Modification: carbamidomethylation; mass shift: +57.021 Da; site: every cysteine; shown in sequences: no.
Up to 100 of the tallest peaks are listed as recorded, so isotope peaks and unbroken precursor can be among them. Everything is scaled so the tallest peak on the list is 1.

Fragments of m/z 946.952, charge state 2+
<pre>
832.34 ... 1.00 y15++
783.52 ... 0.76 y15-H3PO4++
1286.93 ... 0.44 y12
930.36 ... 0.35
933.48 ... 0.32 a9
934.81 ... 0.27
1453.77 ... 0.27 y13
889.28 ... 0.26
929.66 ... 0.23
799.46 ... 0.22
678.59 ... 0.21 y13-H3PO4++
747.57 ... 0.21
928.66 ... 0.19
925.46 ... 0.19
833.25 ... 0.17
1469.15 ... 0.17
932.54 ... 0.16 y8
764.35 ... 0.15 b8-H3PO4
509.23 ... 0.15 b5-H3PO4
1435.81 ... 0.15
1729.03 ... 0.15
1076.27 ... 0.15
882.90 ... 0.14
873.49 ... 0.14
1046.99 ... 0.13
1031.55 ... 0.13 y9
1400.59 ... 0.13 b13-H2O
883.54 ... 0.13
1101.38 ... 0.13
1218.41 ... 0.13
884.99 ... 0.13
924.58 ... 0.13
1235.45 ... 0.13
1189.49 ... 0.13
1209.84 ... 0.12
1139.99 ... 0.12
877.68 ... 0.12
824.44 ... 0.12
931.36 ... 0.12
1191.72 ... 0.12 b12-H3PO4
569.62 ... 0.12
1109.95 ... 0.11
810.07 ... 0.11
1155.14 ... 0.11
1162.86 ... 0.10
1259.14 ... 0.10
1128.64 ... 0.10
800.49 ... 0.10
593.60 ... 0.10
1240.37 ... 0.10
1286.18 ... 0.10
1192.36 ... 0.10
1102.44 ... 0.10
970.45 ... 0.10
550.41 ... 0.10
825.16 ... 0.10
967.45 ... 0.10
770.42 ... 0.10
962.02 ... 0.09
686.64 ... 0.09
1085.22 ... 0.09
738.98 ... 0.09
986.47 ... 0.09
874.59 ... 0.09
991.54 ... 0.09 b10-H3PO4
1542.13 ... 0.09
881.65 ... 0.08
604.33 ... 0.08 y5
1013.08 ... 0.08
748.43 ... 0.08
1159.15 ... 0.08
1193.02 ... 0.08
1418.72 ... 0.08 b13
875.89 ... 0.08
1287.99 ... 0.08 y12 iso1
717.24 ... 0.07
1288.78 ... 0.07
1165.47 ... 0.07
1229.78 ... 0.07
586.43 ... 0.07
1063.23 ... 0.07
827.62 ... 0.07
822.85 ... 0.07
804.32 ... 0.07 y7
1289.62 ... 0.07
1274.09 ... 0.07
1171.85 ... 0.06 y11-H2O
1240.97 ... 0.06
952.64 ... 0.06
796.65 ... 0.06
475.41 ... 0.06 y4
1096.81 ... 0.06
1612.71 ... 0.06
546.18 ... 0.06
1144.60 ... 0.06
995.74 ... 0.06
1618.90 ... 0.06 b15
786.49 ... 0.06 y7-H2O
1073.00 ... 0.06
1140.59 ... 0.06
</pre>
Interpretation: DNPLS[Phospho]PSAVQSLESLQK
Assignment confidence: 98%
PTMs: phosphorylation on S5
Elemental formula: C77H130N21O32P
Intensity explained: 34%
Backbone bonds with an ion: 9 of 16
Residues whose order the peaks leave open: D1-N2, P3-L4, P6-A8, S11-L12, S14-L15, Q16-K17

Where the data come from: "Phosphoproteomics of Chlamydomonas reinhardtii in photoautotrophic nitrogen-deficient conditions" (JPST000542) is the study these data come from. The sample: organism: Chlamydomonas reinhardtii; material: cells; genotype: tar1-1 mutant; medium: photoautotrophic, nitrogen-deficient, air with 5% CO2. Digested with trypsin. Tandem mass spectra were obtained on LTQ Orbitrap. Fragment m/z values are accurate only to about 0.5.